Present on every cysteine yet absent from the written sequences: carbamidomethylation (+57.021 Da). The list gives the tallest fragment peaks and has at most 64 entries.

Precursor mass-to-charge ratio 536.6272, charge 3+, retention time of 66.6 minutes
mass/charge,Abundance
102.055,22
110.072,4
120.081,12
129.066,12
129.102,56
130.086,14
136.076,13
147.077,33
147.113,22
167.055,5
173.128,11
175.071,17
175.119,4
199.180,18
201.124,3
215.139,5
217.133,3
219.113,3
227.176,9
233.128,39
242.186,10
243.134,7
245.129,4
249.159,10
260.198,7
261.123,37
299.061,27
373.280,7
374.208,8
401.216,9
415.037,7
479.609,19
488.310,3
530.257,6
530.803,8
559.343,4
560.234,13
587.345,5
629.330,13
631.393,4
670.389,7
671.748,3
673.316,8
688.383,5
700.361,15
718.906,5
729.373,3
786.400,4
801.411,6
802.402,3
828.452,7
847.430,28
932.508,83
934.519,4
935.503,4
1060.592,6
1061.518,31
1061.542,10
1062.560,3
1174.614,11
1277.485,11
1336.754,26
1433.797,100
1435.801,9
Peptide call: SSPYIKPFEADIIK
Assignment confidence: almost certain, 99%
Molecular formula: C76H118N16O22
Calculated mass: 1606.8607 Da
Cleavages seen: 11 of 13
Protein's organism: Drosophila melanogaster
Observed mass: 1606.860 Da
Residues the ladder does not order: P7-F8
Annotation: E immonium = 102.055; F immonium = 120.081; y1-H2O = 129.102; y1-NH3 = 130.086; Y immonium = 136.076; a2 = 147.077; y1 = 147.113; b2 = 175.071; int(II-CO) = 199.180; int(PF-CO) = 217.133; int(II) = 227.176; int(PY-CO) = 233.128; y2-H2O = 242.186; int(PF) = 245.129; y2 = 260.198; int(PY) = 261.123; y3 = 373.280; int(PYI) = 374.208; y4 = 488.310; b5-H2O = 530.257; y9++ = 530.803; y5 = 559.343; int(PFEAD) = 560.234; y10++ = 587.345; int(PFEADI) = 673.316; y6 = 688.383; y8 = 932.508; y9 = 1060.592; y11 = 1336.754; y12 = 1433.797

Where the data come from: Sample source (organism): Drosophila melanogaster. Sperm in LDS buffer with reducing agent, 1D SDS-PAGE, in-gel trypsin digestion; nano C18 EASY-spray column, 120 min acetonitrile gradient; Q Exactive, data-dependent Top 20 MS/MS. Experimental condition: strain: w1118; material: sperm from seminal vesicles; time: 7 days old; medium: cornmeal medium. The digestion used trypsin. Which instrument? Q Exactive.